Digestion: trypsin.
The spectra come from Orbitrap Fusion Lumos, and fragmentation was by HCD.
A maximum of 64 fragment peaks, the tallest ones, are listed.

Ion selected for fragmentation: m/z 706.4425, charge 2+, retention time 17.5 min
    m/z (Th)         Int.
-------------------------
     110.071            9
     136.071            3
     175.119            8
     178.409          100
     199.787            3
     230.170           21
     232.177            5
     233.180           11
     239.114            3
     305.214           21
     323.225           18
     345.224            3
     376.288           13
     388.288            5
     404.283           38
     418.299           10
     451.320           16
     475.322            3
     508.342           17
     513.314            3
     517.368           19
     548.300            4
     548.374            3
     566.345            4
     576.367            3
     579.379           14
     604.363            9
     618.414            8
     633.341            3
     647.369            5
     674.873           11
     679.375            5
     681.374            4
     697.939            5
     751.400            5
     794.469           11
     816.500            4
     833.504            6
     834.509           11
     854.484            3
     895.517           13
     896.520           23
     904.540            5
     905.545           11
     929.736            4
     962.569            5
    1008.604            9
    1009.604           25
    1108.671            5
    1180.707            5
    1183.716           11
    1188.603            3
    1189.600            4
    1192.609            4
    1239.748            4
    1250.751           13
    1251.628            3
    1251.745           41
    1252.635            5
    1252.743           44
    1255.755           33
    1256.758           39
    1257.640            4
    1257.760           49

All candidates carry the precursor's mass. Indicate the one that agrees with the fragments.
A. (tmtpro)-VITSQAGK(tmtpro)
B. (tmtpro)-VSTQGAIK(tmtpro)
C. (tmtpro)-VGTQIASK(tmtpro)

Answer: A

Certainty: very high
Identified fragments: 305.21 tag ion | 376.29 a1+ | 404.28 b1+ | 451.32 y1+ | 508.34 y2+ | 517.37 b2+ | 579.38 y3+ | 618.41 b3+ | 794.47 y5+ | 833.50 b5+ | 895.52 y6+ | 904.54 b6+ | 1008.60 y7+